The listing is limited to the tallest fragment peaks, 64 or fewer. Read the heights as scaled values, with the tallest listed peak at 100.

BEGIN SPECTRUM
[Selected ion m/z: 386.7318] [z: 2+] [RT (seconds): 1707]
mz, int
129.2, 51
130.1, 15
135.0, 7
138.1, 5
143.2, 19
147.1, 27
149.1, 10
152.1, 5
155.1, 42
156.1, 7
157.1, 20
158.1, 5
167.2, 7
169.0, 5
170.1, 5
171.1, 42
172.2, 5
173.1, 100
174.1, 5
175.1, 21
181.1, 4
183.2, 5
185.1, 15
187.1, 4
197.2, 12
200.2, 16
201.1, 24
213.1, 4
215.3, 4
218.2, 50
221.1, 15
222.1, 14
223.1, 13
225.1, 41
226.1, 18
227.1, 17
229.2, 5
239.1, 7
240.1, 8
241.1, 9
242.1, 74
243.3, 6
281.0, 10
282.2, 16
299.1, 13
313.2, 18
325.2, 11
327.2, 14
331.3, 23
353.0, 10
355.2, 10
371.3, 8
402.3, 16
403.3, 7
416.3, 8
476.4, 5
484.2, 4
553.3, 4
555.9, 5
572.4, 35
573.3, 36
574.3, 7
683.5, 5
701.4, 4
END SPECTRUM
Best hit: AEGLAIAK [fairly confident]; EAVAALAK [doubtful]
Chemical formula: C34H61N9O11
Intensity explained: 38%
Cleavages seen: 6 of 7
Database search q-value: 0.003
Stretches of unproven order: G3-L4
Peak identities, assuming the first:
ion	m/z
y1-H2O	129.2
y1	147.1
a2	173.1
b2-H2O	183.2
y2-H2O	200.2
b2	201.1
y2	218.2
b3-H2O	240.1
y3-H2O	313.2
y3	331.3
b4	371.3
y4	402.3
y6	572.4
y7-H2O	683.5
y7	701.4

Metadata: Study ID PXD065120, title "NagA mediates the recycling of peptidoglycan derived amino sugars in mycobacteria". Sample species: Mycolicibacterium smegmatis. Sample conditions: material: whole cells; medium: Middlebrook 7H9; time: mid-exponential phase (OD600 0.8); genotype: wild type. The peptides result from digestion with trypsin. Recorded on Orbitrap Fusion. Fragment m/z values are accurate only to about 0.5.